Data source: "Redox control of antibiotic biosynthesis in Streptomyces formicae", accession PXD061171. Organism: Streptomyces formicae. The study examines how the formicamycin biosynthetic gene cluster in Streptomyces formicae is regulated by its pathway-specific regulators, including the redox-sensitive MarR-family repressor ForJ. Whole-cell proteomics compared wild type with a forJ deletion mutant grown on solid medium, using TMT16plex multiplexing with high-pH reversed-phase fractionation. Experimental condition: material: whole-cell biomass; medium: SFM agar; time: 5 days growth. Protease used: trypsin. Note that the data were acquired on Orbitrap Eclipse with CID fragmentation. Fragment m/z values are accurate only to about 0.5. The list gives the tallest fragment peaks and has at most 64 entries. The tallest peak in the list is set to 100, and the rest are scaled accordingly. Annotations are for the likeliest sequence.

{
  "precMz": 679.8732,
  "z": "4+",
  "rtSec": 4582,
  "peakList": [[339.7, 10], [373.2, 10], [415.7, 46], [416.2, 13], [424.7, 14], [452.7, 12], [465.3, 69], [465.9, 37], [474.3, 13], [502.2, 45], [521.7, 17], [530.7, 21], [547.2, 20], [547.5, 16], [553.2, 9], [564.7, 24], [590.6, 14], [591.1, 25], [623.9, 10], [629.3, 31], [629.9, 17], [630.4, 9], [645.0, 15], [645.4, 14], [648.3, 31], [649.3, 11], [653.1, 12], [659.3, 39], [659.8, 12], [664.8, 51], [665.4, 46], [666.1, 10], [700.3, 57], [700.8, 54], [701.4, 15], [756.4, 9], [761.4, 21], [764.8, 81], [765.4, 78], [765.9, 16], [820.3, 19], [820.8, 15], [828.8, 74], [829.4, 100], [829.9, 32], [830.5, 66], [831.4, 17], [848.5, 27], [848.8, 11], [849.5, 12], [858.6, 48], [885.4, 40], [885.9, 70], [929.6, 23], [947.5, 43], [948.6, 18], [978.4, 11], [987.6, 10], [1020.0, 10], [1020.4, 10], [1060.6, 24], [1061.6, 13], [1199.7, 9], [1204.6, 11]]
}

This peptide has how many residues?
Residue count: 21.

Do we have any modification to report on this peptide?
Yes, as follows: a TMTpro tag on the N-terminus.

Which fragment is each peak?
y5++ = 339.7, y7++ = 452.7, y9++ = 564.7, y10++ = 629.3, y11++ = 664.8, y12++ = 700.3, y13++ = 764.8, y14++ = 828.8, y14+++ = 553.2, y15++ = 885.9, y16+++ = 623.9, y17++ = 978.4, b3 = 648.3, b4 = 761.4, b5 = 848.5, b6 = 947.5, b7 = 1060.6, b16++ = 1020.4, b6-H2O = 929.6, b3 isotope = 649.3, b6 isotope = 948.6, b7 isotope = 1061.6

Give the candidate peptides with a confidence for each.
[+304.2071]-ITELSVLQEAAESHPELRPHR
Estimated probability: 99%

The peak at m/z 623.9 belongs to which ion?
The signal at m/z 623.9 is annotated y16+++: the last 16 residues (VLQEAAESHPELRPHR), charge 3+.

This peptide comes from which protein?
Aminopeptidase N (KY5_2765, A0A291Q8I6), residues 472 to 492.

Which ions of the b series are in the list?
b3, b4, b5, b6, b7 and b16.